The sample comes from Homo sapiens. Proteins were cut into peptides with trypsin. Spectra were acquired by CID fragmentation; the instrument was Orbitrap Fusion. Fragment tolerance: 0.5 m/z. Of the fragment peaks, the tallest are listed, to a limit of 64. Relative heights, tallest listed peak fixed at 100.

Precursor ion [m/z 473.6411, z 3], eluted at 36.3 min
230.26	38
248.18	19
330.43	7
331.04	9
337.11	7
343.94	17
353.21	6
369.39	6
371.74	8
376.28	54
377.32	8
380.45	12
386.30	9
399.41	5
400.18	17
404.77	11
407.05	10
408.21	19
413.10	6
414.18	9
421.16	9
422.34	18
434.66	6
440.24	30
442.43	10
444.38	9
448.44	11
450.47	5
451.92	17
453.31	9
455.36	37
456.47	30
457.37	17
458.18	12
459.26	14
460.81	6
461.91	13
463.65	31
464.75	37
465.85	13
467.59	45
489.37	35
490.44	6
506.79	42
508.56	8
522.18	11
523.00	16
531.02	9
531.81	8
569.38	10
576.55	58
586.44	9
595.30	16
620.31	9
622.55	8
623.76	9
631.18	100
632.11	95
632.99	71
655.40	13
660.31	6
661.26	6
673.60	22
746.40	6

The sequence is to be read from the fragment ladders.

Converting the precursor at m/z 473.6411 (3+) to neutral mass gives 1417.901 Da.

y fragments, read from the C-terminus, starting with one water and one proton (19.018):
y1 376.28: +357.26 = K(+229.16)
y2 489.37: +113.09 = L/I
y3 576.55: +87.18 = S
y ion 746.40: +169.85 = tentatively A + V, or G + L/I, order unknown
Taking the last y ion from MH+ leaves 672.51 = an unassigned stretch

Take a proton (1.007) as the start and read the b series from the N-terminus:
b1 386.30: +385.29 = R with the terminal +229.16
b3 586.44: +200.14 = tentatively A + E, or L/I + S, or T + V, order unknown
b4 673.60: +87.16 = S

Sequence with mass gaps: [TMT6plex]-R<200.14>S<169.85>SLK[TMT6plex]. Read L as L or I.

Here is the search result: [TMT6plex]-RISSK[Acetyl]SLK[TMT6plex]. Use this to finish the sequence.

IS weighs 200.116, for the gap of 200.14.
K[Acetyl] weighs 170.106, for the gap of 169.85.
The whole peptide comes to 1417.902 Da, against 1417.901 measured.

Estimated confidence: very high
Ion assignments: 376.28 -> y1 | 489.37 -> y2 | 576.55 -> y3 | 746.40 -> y4 | 460.81 -> y6^2 | 386.30 -> b1 | 586.44 -> b3 | 673.60 -> b4 | 422.34 -> b5^2 | 569.38 -> b3-NH3 | 377.32 -> y1 isotope | 490.44 -> y2 isotope